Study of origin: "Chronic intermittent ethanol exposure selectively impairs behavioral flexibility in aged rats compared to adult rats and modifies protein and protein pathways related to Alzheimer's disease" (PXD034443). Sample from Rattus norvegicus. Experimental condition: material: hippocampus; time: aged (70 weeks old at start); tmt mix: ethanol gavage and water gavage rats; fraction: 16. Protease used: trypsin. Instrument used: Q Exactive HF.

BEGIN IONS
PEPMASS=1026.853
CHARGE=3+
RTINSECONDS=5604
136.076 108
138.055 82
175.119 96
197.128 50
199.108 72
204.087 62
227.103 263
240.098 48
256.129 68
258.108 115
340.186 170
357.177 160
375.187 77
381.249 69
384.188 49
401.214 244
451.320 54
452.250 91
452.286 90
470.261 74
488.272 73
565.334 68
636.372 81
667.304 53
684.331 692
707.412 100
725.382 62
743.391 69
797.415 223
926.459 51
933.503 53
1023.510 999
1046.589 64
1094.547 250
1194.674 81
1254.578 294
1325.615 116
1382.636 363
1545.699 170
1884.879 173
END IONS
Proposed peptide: TSSVLPSAPVLAAPELYGAC(+57.02)APELPGEPER, 0.99
PTMs: carbamidomethylation on C20; Formula: C136H216N34O45S; Explained intensity: 91%; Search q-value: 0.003; From protein: RB1-inducible coiled-coil protein 1 (Rb1cc1, D3ZHK4); Location: 1390-1419; Order not fixed by the main ion series: T1-V4, P6-A8, P9-A13, P14-L16, P25-E27, P28-E29
Fragment annotation:
1023.510: y9
684.331: y6
1382.636: y13
1254.578: y11
227.103: int(PE)
1094.547: y10
401.214: y3
797.415: y7
1884.879: y17
340.186: int(PEL)
1545.699: y14
357.177: b4-H2O
1325.615: y12
258.108: b3-H2O
136.076: imm. Y
175.119: y1
452.250: int(PSAPV)
452.286: int(PVLAA)
1194.674: b13
375.187: b4
470.261: b5-H2O
488.272: b5
199.108: int(PE-CO)
381.249: int(APVL)
743.391: b8
256.129: int(PSA)
565.334: int(PSAPVL)
725.382: b8-H2O
667.304: y6-NH3
926.459: y8
197.128: int(PV)
384.188: y3-NH3